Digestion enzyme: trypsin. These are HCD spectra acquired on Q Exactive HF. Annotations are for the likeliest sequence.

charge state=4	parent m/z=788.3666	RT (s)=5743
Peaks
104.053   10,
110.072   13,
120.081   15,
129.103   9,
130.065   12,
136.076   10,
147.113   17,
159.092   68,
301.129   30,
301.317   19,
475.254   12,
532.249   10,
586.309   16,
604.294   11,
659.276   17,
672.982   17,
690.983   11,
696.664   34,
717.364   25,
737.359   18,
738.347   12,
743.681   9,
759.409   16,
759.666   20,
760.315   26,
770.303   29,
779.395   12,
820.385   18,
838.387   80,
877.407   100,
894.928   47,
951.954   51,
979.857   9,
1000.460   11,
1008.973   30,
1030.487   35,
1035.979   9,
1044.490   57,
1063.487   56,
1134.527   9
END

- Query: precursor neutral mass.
  It is 3149.437 Da, since (m/z − 1.00728) × 4 gives that value.

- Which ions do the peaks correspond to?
  147.113: y1; 475.254: y4; 604.294: y5; 820.385: y7; 877.407: y8; 1063.487: y9; 532.249: y9^2+; 1134.527: y10; 738.347: y13^2+; 586.309: b5; 1030.487: b9; 737.359: b13^2+; 838.387: b15^2+; 894.928: b16^2+; 951.954: b17^2+; 1008.973: b18^2+; 672.982: b18^3+; 1044.490: b19^2+; 696.664: b19^3+; 129.103: y1-H2O; 1000.460: b18-NH3^2+; 1035.979: b19-NH3^2+; 104.053: immonium M; 120.081: immonium F; 159.092: immonium W

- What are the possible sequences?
  * NRPAFMPSEGRMVSDINNAWGCLEQAEK (confident)

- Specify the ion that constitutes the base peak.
  That's y8 at m/z 877.407, in other words the last 8 residues (GCLEQAEK), charge 1+.